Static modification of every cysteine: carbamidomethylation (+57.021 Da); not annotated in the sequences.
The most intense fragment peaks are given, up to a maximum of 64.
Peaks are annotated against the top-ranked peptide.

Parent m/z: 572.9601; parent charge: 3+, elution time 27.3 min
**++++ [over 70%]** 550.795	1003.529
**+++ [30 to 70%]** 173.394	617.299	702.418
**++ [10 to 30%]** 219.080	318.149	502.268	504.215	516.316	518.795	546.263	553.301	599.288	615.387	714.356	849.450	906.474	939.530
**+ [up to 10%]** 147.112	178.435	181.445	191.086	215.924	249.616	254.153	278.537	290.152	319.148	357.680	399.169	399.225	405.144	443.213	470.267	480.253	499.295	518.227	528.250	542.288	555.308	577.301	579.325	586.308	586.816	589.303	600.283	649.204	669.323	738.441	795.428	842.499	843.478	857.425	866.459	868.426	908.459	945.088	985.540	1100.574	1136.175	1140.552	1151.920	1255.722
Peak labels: 147.112 -> y1 +K, 516.316 -> y4 +QQI, 615.387 -> y5 +V, 702.418 -> y6 +S, 849.450 -> y7 +M(+15.99), 906.474 -> y8 +G, 1003.529 -> y9 +P, 502.268 -> y9 2+, 1100.574 -> y10 +P, 550.795 -> y10 2+, 586.308 -> y11 2+ +A, 219.080 -> b2 +M(+15.99)A, 318.149 -> b3 +V, 546.263 -> b5 +LD, 617.299 -> b6 +A, 714.356 -> b7 +P, 868.426 -> b9 +PG, 499.295 -> y4-NH3, 939.530 -> y9-CH4SO, 470.267 -> y9-CH4SO 2+, 518.795 -> y10-CH4SO 2+, 254.153 -> b3-CH4SO, 528.250 -> b5-H2O, 553.301 -> b6-CH4SO, 599.288 -> b6-H2O, 191.086 -> a2, 290.152 -> a3, 589.303 -> a6, 399.169 -> internal-PPGM(+15.99), 399.225 -> internal-AVLD
Proposed peptide: M(+15.99)AVLDAPPGM(+15.99)SVQQIK (prob. 0.99)
Elemental formula: C73H125N19O24S2
Intensity explained: 72%
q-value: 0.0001
Protein match: Phage tail sheath protein (FEAC_28460, A0A0D8FR14)
Position in protein: 285-300
Measured neutral mass: 1715.858 Da
Residues whose order the peaks leave open: M1-A2, L4-D5, Q13-I15

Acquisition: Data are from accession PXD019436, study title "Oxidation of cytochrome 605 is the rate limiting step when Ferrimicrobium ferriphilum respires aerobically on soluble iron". The sample was sourced from Ferrimicrobium acidiphilum DSM 19497. Conditions of this sample: run type: fraction series; strain: DSM 19497; material: cells; fraction: basic reverse phase fraction 06. The digesting enzyme was trypsin. Spectra were recorded on Orbitrap Fusion using HCD fragmentation.